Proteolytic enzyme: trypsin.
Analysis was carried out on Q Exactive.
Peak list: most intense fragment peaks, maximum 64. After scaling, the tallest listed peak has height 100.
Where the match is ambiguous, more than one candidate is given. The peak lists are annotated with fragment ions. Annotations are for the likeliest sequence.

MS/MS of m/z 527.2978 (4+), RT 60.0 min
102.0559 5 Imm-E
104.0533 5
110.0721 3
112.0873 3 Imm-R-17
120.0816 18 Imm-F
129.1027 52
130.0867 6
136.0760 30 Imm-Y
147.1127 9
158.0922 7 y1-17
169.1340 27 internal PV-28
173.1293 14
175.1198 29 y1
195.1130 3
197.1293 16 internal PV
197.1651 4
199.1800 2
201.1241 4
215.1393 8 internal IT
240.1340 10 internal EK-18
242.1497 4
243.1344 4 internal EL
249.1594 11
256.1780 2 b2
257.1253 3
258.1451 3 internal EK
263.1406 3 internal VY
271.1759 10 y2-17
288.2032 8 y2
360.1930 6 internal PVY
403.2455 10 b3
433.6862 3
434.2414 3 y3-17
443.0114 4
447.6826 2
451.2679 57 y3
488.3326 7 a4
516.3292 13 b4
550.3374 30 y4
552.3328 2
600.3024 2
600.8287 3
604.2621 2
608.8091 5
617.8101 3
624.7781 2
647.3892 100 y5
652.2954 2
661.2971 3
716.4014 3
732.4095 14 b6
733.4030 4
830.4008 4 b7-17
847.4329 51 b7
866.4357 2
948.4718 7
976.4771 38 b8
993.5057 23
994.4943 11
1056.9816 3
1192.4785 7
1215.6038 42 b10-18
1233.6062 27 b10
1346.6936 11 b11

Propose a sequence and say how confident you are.
RVFITDDEKELLPVYLR - confident, 99%

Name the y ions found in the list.
y1, y2, y3, y4 and y5.

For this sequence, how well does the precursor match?
Theoretical m/z = 527.2953, thus error = +4.7 ppm.

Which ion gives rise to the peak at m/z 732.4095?
The peak at m/z 732.4095 comes from b6, that is, the first 6 residues (RVFITD), charge 1+.